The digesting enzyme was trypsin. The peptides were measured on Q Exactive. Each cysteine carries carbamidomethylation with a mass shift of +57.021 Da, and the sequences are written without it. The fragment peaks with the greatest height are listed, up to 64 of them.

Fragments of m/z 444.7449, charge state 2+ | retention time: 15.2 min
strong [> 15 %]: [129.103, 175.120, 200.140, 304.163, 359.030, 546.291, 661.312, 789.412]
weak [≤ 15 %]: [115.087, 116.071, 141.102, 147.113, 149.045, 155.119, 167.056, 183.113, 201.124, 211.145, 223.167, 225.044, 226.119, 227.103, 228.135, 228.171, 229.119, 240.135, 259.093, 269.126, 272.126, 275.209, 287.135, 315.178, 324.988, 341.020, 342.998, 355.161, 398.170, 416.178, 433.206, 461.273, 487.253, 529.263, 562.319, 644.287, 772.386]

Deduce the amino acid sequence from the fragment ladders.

With m/z 444.7449 and charge 2+, the precursor has a neutral mass of 887.475 Da.

Here is the y series, read from the C-terminus and starting from water plus a proton (19.018):
y1 175.120: +156.102 = R
y2 304.163: +129.043 = E
y3 433.206: +129.043 = E
y4 546.291: +113.085 = L/I
y5 661.312: +115.021 = D
y6 789.412: +128.100 = K
MH+ - last y ion: 99.07 = V

For the matched peptide, VKDIEER, the calculated mass is 887.471 Da. Caveat: nothing in these steps tells L from I.

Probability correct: 0.99
Peak assignments:
175.120 → y1
304.163 → y2
433.206 → y3
546.291 → y4
661.312 → y5
789.412 → y6
228.171 → b2
287.135 → y2-NH3
416.178 → y3-NH3
529.263 → y4-NH3
644.287 → y5-NH3
772.386 → y6-NH3
211.145 → b2-NH3
201.124 → internal-DI-CO
229.119 → internal-DI
259.093 → internal-EE